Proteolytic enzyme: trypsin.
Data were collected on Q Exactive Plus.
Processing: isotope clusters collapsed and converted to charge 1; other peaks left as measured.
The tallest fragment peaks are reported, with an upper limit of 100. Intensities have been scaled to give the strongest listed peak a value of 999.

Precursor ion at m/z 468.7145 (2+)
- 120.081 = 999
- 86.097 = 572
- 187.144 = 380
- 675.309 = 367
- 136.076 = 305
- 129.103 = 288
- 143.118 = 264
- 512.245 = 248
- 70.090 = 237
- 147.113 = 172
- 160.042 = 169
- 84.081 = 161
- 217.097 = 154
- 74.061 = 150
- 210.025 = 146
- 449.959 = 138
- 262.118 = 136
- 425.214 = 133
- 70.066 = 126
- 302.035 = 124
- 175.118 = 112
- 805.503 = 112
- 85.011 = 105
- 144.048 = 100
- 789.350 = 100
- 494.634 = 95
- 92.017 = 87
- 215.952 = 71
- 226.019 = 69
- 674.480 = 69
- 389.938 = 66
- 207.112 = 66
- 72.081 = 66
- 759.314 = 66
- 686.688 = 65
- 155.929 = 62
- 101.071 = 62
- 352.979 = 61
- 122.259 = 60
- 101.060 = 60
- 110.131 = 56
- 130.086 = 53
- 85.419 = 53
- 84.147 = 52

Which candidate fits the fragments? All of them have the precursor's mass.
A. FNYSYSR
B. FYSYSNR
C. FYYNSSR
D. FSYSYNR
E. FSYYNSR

Pick A, FNYSYSR.

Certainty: secure
Fragment annotation:
- 120.081: Imm-F
- 136.076: Imm-Y
- 175.118: y1
- 262.118: b2
- 425.214: y3
- 512.245: y4
- 675.309: y5
- 789.350: y6